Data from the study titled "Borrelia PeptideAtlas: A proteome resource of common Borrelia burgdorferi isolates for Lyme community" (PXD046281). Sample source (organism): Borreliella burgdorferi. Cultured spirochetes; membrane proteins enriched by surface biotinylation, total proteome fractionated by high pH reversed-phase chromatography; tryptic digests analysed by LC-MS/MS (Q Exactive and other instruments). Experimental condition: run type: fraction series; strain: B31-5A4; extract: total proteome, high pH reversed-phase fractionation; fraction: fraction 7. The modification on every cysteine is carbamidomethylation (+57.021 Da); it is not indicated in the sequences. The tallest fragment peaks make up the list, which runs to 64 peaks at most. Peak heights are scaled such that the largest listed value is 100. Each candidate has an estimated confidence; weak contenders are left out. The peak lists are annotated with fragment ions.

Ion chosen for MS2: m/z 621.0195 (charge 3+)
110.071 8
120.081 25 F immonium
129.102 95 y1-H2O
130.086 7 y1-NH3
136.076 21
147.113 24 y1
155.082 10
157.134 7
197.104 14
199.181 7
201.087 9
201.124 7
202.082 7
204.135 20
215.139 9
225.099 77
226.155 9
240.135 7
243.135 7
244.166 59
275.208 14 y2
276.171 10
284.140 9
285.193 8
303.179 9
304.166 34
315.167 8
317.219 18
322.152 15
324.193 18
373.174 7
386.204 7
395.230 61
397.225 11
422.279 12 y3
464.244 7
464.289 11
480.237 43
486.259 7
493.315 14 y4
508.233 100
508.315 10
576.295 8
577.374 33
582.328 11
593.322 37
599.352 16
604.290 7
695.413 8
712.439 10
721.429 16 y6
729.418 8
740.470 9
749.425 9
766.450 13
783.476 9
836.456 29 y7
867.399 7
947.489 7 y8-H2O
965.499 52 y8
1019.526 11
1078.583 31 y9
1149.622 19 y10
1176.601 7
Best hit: [+42.0106]-KILSN[+0.9840]LAIEDVEAFKK
Match probability: 90%
Precursor error: +6.6 ppm
Intensity explained: 28%
Precursor neutral mass: 1860.037 Da